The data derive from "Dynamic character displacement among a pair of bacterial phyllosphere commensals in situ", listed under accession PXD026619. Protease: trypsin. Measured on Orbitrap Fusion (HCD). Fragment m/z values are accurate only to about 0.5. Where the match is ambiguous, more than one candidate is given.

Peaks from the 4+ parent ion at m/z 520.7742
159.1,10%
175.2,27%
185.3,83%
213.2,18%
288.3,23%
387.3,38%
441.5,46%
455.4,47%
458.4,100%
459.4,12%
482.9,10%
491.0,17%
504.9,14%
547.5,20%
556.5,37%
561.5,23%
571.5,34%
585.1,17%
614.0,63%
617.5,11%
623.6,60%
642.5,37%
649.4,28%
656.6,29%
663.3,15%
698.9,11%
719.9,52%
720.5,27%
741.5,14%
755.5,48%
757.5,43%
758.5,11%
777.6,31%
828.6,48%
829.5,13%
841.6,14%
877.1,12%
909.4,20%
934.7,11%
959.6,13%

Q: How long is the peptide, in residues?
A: It has 18 residues.

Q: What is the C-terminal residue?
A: Arginine, R.

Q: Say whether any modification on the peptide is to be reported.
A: No modifications to list.

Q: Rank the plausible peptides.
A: LVDAQWRDHMADALAVLR, very high, 99%

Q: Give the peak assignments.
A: 159.1 W immonium, 175.2 y(1), 185.3 a(2), 213.2 b(2), 288.3 y(2), 387.3 y(3), 458.4 y(4), 459.4 y(4) M+1, 561.5 b(9)^2+ or y(14)^3+, 571.5 y(5), 585.1 y(15)^3+, 623.6 y(16)^3+, 642.5 y(6), 656.6 y(17)^3+, 719.9 b(12)^2+, 755.5 b(13)^2+, 757.5 y(7), 758.5 y(7) M+1, 777.6 y(13)^2+, 828.6 y(8), 829.5 y(8) M+1, 841.6 y(14)^2+, 877.1 y(15)^2+, 934.7 y(16)^2+, 959.6 y(9)

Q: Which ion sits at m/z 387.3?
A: The signal at m/z 387.3 is annotated y(3): the last 3 residues (VLR), charge 1+.

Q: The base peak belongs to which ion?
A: m/z 458.4 is due to y(4), that is, the last 4 residues (AVLR), charge 1+.

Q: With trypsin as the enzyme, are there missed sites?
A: 1, after R7.